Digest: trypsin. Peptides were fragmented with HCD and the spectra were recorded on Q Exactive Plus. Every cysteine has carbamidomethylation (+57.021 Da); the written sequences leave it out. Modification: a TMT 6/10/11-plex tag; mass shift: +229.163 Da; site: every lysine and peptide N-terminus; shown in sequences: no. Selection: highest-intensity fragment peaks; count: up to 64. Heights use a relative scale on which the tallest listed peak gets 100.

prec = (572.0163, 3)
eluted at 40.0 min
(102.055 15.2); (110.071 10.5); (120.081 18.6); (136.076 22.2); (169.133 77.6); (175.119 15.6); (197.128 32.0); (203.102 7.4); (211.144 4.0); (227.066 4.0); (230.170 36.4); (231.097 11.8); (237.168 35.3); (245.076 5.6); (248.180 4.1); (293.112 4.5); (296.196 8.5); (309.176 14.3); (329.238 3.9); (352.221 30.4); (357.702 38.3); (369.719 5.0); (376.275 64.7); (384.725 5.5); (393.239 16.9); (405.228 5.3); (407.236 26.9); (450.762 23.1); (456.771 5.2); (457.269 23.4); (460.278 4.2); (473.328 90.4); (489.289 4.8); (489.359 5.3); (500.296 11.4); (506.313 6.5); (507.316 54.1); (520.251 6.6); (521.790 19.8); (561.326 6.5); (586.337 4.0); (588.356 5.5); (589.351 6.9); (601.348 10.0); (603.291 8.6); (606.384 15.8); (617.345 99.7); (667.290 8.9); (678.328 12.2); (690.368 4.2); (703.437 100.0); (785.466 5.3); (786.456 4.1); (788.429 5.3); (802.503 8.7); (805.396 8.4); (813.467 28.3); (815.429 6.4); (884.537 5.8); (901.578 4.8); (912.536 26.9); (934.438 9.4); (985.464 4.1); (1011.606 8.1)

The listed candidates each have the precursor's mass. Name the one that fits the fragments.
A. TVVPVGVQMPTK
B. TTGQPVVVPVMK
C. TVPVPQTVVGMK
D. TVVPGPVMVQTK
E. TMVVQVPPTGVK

Option B: TTGQPVVVPVMK.

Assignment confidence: 99%
Labelled peaks:
m/z 169.13: int PV-CO
m/z 197.13: int PV
m/z 230.17: whole tag
m/z 296.20: int PVV
m/z 352.22: y4 2+
m/z 376.28: y1
m/z 393.24: y5-NH3 2+
m/z 489.29: b3
m/z 507.32: y2
m/z 589.35: a4
m/z 606.38: y3
m/z 617.35: b4
m/z 703.44: y4
m/z 785.47: a6
m/z 802.50: y5
m/z 813.47: b6
m/z 884.54: a7
m/z 901.58: y6
m/z 912.54: b7
m/z 1011.61: b8